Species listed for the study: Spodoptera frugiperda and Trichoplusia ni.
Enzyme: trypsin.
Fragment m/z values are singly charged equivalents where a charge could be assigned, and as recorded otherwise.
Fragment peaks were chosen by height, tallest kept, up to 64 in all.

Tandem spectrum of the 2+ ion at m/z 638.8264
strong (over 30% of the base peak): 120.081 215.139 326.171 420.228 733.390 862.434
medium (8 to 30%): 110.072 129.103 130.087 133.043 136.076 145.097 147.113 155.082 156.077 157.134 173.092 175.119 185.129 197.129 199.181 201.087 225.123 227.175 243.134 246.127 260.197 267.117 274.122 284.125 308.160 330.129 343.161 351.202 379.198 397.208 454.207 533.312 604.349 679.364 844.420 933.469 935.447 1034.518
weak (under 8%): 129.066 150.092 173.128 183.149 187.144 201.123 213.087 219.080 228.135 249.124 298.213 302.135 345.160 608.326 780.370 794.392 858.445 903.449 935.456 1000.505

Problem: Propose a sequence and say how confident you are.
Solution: ELTAEEALC[Carbamidomethyl]LK
Estimated confidence: 99%

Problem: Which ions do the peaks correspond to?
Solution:
a2	215.139
y3	420.228
y6	733.390
y7	862.434
b3-H2O	326.171
y9	1034.518
y1-H2O	129.103
y5	604.349
y1	147.113
y8	933.469
int TA	173.092
b2	243.134
int TA-CO	145.097
y4	533.312
b2-H2O	225.123
y2	260.197
int AL	185.129
int AE	201.087
y1-NH3	130.087
b4-H2O	397.208
int TAE-H2O	284.125
int AL-CO	157.134
int AEE	330.129
int LC[Carbamidomethyl]	274.122
imm. C(cam)	133.043
y7-H2O	844.420
int TA-H2O	155.082
int LC[Carbamidomethyl]-CO	246.127
int TAE	302.135
int ALC[Carbamidomethyl]	345.160

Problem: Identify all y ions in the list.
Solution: y1, y2, y3, y4, y5, y6, y7, y8 and y9.